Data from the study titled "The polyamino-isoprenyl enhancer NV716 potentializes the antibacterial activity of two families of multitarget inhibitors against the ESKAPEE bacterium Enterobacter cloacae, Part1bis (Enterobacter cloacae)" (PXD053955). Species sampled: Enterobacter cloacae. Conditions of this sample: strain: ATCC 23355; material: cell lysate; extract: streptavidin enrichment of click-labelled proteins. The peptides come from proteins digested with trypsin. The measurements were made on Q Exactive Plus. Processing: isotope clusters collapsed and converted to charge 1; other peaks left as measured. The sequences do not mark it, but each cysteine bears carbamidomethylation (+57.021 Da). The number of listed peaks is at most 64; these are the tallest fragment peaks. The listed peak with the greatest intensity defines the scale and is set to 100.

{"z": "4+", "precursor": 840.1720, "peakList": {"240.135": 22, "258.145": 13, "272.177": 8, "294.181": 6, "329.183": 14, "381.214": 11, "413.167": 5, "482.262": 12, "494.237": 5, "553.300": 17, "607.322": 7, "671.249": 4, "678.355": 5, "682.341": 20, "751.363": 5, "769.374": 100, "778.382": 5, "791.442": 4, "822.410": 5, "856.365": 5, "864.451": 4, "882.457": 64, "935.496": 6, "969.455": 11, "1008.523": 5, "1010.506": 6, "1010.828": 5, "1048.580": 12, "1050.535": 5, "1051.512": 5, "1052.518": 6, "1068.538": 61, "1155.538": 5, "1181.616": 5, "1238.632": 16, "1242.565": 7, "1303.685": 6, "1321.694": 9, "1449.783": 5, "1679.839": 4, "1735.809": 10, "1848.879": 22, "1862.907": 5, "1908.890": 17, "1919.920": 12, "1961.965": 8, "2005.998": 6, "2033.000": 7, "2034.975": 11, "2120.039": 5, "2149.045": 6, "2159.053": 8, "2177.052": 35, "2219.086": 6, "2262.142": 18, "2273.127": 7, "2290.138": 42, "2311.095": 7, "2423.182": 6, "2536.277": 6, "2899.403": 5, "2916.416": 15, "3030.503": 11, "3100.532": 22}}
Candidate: ASVALN[+0.9840]GAHLLSWKPEGEEEGLWLSEATSFK
Assignment confidence: 0.95
PTMs: deamidation on N6 | Chemical formula: C152H229N37O49 | Share of listed intensity explained: 78% | Bonds covered: 18 of 30 | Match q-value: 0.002
Labelled peaks:
* 294.181 = y2
* 381.214 = y3
* 482.262 = y4
* 553.300 = y5
* 682.341 = y6
* 769.374 = y7
* 882.457 = y8
* 1068.538 = y9
* 1181.616 = y10
* 1238.632 = y11
* 1908.890 = y17
* 2423.182 = y21
* 2536.277 = y22
* 2916.416 = y26
* 1010.506 = y27^3+
* 3100.532 = y28
* 258.145 = b3
* 329.183 = b4
* 822.410 = b9
* 935.496 = b10
* 1048.580 = b11
* 1321.694 = b13
* 1449.783 = b14
* 2120.039 = b20
* 2177.052 = b21
* 2290.138 = b22
* 751.363 = y7-18
* 864.451 = y8-18
* 1050.535 = y9-18
* 1051.512 = y9-17
* 2899.403 = y26-17
* 240.135 = b3-18
* 1303.685 = b13-18
* 2159.053 = b21-18
* 2273.127 = b22-17
* 2149.045 = a21
* 2262.142 = a22
* 413.167 = int(PEGE)
* 671.249 = int(PEGEEE)
* 1052.518 = y9-17 13C